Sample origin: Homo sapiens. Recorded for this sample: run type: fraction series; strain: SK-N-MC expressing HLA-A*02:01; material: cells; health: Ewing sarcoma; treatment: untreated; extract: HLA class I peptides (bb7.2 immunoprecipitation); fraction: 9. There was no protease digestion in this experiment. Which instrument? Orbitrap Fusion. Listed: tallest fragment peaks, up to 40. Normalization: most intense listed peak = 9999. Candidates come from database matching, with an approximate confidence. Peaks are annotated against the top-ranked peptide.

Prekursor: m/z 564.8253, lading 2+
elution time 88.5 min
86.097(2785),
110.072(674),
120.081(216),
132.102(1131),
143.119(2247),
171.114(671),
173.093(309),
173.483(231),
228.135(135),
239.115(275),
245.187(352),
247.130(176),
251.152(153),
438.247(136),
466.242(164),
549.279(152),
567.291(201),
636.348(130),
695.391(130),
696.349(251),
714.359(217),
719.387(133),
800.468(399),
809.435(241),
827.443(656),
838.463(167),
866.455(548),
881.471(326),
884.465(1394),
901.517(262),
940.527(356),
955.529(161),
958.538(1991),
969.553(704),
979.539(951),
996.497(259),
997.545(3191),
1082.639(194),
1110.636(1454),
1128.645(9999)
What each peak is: 86.097 immonium L/I | 110.072 immonium H | 120.081 immonium F | 132.102 y(1) | 143.119 a(2) | 171.114 b(2) | 228.135 b(3) | 239.115 internal HT | 245.187 y(2) | 251.152 internal LH | 636.348 b(7) | 719.387 b(8)-H2O | 800.468 y(7) | 866.455 b(9)-H2O | 884.465 b(9) | 901.517 y(8) | 940.527 y(9)-H2O | 958.538 y(9) | 969.553 a(10) | 979.539 b(10)-H2O | 997.545 b(10) | 1128.645 precursor
Peptide matches:
  GLGTGLHTFLL | 99%
Modifications: none
Monoisotopic mass: 1127.6339 Da
Precursor error: +1.9 ppm
Protein match: Vacuole membrane protein 1 (VMP1, Q96GC9)
Residues: 126-136
Organism: Homo sapiens
Precursor neutral mass: 1127.636 Da